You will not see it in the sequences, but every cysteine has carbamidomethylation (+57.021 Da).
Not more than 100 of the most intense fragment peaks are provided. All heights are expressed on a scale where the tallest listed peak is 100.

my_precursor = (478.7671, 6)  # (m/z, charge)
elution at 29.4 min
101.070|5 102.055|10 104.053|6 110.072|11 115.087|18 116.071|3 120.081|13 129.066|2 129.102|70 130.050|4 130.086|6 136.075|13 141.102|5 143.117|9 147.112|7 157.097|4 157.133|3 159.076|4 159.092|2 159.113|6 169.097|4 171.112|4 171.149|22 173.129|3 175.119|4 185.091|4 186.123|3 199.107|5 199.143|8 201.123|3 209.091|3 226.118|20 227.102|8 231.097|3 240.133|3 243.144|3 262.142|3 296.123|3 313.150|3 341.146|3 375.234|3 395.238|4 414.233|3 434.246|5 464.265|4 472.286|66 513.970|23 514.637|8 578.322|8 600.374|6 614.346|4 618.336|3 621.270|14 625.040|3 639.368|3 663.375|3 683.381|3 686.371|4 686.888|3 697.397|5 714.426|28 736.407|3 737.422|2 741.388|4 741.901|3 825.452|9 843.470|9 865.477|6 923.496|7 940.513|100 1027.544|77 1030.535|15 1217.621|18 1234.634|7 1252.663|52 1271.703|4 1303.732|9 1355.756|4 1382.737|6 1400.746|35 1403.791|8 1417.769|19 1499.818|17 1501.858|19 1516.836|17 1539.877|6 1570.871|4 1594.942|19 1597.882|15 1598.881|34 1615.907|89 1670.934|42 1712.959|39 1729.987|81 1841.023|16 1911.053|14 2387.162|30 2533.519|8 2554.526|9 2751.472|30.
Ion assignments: [(375.23, "y3"), (472.29, "y4"), (600.37, "y5"), (714.43, "y6"), (843.47, "y7"), (940.51, "y8"), (1027.54, "y9"), (1252.66, "y11"), (923.50, "y23(3+)"), (199.14, "b2"), (1501.86, "b12"), (1615.91, "b13"), (1712.96, "b14"), (1841.02, "b15"), (614.35, "b15(3+)"), (1303.73, "b22(2+)"), (697.40, "y6-NH3"), (825.45, "y7-H2O"), (1234.63, "y11-H2O"), (2751.47, "y23-NH3"), (1597.88, "b13-H2O"), (1598.88, "b13-NH3"), (1911.05, "b16-NH3"), (171.15, "a2"), (157.10, "int SP-CO"), (185.09, "int SP"), (199.11, "int PE-CO"), (209.09, "int PE-H2O"), (226.12, "int PQ"), (227.10, "int PE"), (243.14, "int NK"), (313.15, "int PQS"), (341.15, "int ENP"), (101.07, "immonium Q"), (102.06, "immonium E"), (104.05, "immonium M"), (120.08, "immonium F")]
Shortlist:
1) VVFIRMRKDKVENPQSPENKPLRS 0.99
Mods: none; Molecular formula: C125H211N39O36S; Explained intensity: 54%; Organism: Mus musculus; Measured neutral mass: 2866.559 Da; Order taken from the database: F3-E12, R23-S24

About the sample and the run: The biological material was derived from Mus musculus. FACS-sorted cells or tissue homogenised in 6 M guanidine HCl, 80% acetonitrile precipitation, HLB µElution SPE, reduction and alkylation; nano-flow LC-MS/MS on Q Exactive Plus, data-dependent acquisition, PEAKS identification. Keep in mind that nobody digested this sample with a protease before measuring it.